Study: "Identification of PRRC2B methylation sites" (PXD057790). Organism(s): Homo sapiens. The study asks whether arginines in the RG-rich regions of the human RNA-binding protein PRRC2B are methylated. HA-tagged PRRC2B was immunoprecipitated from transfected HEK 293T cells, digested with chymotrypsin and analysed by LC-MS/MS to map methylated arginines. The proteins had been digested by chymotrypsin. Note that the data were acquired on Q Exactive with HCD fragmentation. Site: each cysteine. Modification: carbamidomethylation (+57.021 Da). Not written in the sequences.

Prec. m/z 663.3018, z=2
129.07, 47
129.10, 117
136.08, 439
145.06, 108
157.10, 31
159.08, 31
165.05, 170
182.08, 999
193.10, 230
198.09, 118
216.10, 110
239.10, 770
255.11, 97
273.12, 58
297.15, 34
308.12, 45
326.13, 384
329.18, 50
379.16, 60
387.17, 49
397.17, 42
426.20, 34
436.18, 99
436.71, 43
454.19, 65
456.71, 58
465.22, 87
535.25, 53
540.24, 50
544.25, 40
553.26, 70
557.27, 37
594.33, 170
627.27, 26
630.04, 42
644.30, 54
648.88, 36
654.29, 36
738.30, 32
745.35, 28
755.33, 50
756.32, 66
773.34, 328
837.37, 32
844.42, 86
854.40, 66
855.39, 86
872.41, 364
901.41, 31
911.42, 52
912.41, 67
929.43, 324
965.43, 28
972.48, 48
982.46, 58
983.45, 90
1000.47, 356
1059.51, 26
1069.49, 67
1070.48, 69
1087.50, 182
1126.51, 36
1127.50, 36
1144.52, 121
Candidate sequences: {"KAENNSEVGASGY": "confident"}
Elemental formula: C54H84N16O23 | Precursor error: -0.4 ppm | Backbone bonds with an ion: 9 of 12 | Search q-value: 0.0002 | Source protein: ATP-dependent RNA helicase A (DHX9, Q08211) | Position in protein: 120-132 | Observed mass: 1324.589 Da | Order not fixed by the main ion series: K1-E3
Ions assigned: 129.07 [internal GA] | 129.10 [internal VG-28] | 136.08 [immonium Y] | 145.06 [internal SG] | 157.10 [internal VG] | 159.08 [internal AS] | 182.08 [y1] | 198.09 [internal GAS-18] | 216.10 [internal GAS] | 239.10 [y2] | 273.12 [internal GASG] | 308.12 [y3-18] | 326.13 [y3] | 329.18 [b3] | 379.16 [y4-18] | 387.17 [b7^2+] | 397.17 [y4] | 426.20 [b4-17] | 436.18 [y5-18] | 436.71 [b8^2+] | 454.19 [y5] | 456.71 [b9-17^2+] | 465.22 [b9^2+] | 535.25 [y6-18] | 540.24 [b5-17] | 544.25 [b11^2+] | 553.26 [y6] | 557.27 [b5] | 627.27 [b6-17] | 644.30 [b6] | 745.35 [a7] | 755.33 [b7-18] | 756.32 [b7-17] | 773.34 [b7] | 844.42 [a8] | 854.40 [b8-18] | 855.39 [b8-17] | 872.41 [b8] | 911.42 [b9-18] | 912.41 [b9-17] | 929.43 [b9] | 972.48 [a10] | 982.46 [b10-18] | 983.45 [b10-17] | 1000.47 [b10] | 1059.51 [a11] | 1069.49 [b11-18] | 1070.48 [b11-17] | 1087.50 [b11] | 1126.51 [b12-18] | 1127.50 [b12-17] | 1144.52 [b12]